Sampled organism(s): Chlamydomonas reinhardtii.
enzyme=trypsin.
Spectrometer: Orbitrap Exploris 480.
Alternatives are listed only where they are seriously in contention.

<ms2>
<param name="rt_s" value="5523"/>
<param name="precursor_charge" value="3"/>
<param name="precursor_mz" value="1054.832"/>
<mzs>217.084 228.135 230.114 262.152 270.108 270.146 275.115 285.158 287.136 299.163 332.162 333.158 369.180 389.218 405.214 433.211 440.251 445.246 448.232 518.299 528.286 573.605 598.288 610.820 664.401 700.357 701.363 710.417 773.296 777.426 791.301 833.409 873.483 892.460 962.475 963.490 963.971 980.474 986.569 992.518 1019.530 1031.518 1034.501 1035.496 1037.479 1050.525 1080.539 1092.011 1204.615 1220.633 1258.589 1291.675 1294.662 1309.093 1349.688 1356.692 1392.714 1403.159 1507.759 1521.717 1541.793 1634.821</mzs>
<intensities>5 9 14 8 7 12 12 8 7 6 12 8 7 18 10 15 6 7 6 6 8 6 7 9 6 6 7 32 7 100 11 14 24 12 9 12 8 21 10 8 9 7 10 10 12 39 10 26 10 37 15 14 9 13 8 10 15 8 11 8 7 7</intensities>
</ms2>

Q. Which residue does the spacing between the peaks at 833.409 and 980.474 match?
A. Gap of 147.065 observed, consistent with residue mass 147.068 for phenylalanine (F).

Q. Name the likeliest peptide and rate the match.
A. TPAYLTGEFPGDYGWDTAGLSADPETFKR
Confidence in the match: 0.99

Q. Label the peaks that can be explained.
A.
217.084	internal DT
230.114	internal TAG
270.108	internal PGD
270.146	b(3)
332.162	internal PAY
389.218	y(6)(2+)
405.214	a(4)
433.211	b(4)
445.246	internal PAYL
528.286	b(5)-18
610.820	y(11)(2+)
777.426	y(6)
833.409	b(8)
892.460	y(7)
962.475	b(9)-18
963.490	y(8)
980.474	b(9)
1050.525	y(9)
1092.011	y(20)(2+)
1220.633	y(11)
1258.589	y(23)(2+)
1291.675	y(12)
1309.093	y(24)(2+)
1392.714	y(13)
1507.759	y(14)

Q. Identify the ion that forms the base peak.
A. m/z 777.426: y(6), the last 6 residues (PETFKR), charge 1+.

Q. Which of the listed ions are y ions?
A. y6, y7, y8, y9, y11, y12, y13, y14, y20, y23 and y24.